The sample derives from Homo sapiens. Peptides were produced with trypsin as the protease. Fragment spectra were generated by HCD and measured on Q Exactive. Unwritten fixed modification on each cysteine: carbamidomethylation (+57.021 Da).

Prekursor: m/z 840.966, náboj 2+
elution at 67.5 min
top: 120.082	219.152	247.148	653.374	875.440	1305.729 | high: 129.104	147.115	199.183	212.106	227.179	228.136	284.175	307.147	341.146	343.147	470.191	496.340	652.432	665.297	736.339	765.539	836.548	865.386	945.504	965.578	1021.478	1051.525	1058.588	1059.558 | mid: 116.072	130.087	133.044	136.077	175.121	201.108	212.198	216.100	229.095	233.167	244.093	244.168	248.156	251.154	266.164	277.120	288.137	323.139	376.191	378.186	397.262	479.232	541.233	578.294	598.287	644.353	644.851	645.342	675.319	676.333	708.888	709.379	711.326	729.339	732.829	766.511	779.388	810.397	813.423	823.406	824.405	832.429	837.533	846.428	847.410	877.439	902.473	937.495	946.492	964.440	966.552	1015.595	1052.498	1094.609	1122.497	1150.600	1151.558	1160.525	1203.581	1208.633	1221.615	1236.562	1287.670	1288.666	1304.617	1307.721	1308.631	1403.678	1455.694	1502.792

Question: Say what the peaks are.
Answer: {"y12^2": 653.374, "b2": 247.148, "a2": 219.152, "y12": 1305.729, "immonium F": 120.082, "y6": 652.432, "y1-18": 129.104, "y1": 147.115, "y9": 965.578, "y8": 836.548, "y2": 284.175, "y4": 496.340, "EPNE internal": 470.191, "y13-18^2": 708.888, "y3": 397.262, "b3": 376.191, "y13-17^2": 709.379, "y12-17^2": 644.851, "PNEEA internal": 541.233, "y1-17": 130.087, "y2-18": 266.164, "y12-18^2": 644.353}

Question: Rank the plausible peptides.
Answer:
  VFEPNEEALGVVLHK [very strong, 99%]

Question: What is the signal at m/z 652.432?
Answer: At m/z 652.432: y6, corresponding to the last 6 residues (GVVLHK), charge 1+.

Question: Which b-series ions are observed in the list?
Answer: b2 and b3.

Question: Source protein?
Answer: Mitochondrial import inner membrane translocase subunit TIM44 (TIMM44, O43615), residues 223 to 237.